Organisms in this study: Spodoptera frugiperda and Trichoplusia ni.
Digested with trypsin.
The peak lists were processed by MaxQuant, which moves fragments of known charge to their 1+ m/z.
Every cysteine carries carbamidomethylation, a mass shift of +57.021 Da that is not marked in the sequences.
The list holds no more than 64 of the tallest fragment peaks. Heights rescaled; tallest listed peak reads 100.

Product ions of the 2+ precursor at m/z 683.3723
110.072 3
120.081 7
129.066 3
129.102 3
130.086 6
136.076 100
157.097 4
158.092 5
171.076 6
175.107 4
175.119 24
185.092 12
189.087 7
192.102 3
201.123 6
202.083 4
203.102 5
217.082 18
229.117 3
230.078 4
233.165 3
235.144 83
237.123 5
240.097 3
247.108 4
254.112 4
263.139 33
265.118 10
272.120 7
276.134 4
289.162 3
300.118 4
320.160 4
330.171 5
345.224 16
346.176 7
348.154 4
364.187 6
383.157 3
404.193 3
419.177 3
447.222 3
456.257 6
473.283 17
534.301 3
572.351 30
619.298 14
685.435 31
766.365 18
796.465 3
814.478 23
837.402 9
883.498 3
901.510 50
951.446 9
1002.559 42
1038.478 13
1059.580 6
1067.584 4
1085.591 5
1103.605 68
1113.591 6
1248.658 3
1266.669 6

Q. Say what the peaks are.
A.
y1 175.119
y3 345.224
y4 473.283
y5 572.351
y6 685.435
y7 814.478
y8 901.510
y9 1002.559
y10 1103.605
y11 1266.669
b2 263.139
b3 364.187
y1-NH3 158.092
y4-NH3 456.257
y7-H2O 796.465
y8-H2O 883.498
y10-H2O 1085.591
y11-H2O 1248.658
b3-H2O 346.176
b4-H2O 447.222
a2 235.144
int. TS-H2O 171.076
int. TT-CO 175.107
int. TT-H2O 185.092
int. TS 189.087
int. TT 203.102
int. SE 217.082
int. YT-CO 237.123
int. YT-H2O 247.108
int. YT 265.118
int. TTSE 419.177
immonium Y 136.076

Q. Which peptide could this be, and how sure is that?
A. VYTTSEIVQGLR (0.99)

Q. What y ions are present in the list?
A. y1, y3, y4, y5, y6, y7, y8, y9, y10 and y11.

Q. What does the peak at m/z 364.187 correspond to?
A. The signal at m/z 364.187 corresponds to b3, namely the first 3 residues (VYT), charge 1+.

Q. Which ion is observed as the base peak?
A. m/z 136.076 is due to immonium Y, that is, the immonium ion of tyrosine.

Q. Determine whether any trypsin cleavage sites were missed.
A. None present.